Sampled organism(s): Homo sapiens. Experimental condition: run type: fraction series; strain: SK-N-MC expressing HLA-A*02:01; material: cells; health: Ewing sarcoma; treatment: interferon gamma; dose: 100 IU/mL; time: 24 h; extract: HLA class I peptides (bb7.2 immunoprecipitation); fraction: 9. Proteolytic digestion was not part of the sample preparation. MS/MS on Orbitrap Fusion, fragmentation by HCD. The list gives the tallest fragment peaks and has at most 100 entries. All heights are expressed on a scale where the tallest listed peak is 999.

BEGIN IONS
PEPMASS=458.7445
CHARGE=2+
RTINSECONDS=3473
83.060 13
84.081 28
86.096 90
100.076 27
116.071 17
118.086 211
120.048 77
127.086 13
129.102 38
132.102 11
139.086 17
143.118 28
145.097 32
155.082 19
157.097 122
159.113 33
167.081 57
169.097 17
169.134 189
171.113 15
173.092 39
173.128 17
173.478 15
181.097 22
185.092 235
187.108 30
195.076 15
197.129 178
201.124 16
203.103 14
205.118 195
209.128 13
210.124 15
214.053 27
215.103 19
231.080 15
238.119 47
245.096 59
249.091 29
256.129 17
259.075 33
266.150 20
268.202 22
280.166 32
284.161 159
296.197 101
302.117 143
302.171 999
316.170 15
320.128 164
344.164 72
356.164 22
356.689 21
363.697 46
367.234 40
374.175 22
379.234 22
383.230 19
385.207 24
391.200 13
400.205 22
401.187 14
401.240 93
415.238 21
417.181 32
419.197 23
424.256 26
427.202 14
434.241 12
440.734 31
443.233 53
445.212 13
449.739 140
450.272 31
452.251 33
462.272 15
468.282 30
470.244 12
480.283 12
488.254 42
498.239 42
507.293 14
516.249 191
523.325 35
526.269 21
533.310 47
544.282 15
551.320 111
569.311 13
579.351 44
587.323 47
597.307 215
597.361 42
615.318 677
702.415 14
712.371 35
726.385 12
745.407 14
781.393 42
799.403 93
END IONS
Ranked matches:
1) ATM[Oxidation]PVVPSV (very strong)
Molecular formula: C40H69N9O13S | Calculated monoisotopic mass: 915.4736 Da | Protein: Endophilin-B2 (SH3GLB2, Q9NR46) | Position in protein: 306-314 | Taxon: Homo sapiens | Precursor neutral mass: 915.474 Da
Interpreted peaks: 100.076 is y1-H2O, 118.086 is y1, 145.097 is a2, 155.082 is b2-H2O, 157.097 is int PS-CO, 167.081 is int PS-H2O, 169.134 is int PV-CO, 173.092 is b2, 185.092 is int PS, 187.108 is y2-H2O, 197.129 is int PV, 205.118 is y2, 231.080 is int TM[Oxidation]-H2O, 245.096 is int M[Oxidation]P, 249.091 is int TM[Oxidation], 256.129 is b3-CH4SO, 284.161 is y3-H2O, 296.197 is int PVV, 302.117 is b3-H2O, 302.171 is y3, 320.128 is b3, 344.164 is int M[Oxidation]PV, 383.230 is y4-H2O, 401.240 is y4, 417.181 is b4, 443.233 is int M[Oxidation]PVV, 445.212 is int TM[Oxidation]PV, 449.739 is p-H2O^2, 452.251 is b5-CH4SO, 480.283 is int PVVPS, 488.254 is a5, 498.239 is b5-H2O, 516.249 is b5, 551.320 is b6-CH4SO, 579.351 is y6-H2O, 587.323 is a6, 597.307 is b6-H2O, 597.361 is y6, 615.318 is b6, 712.371 is b7, 726.385 is y7-H2O, 781.393 is b8-H2O, 799.403 is b8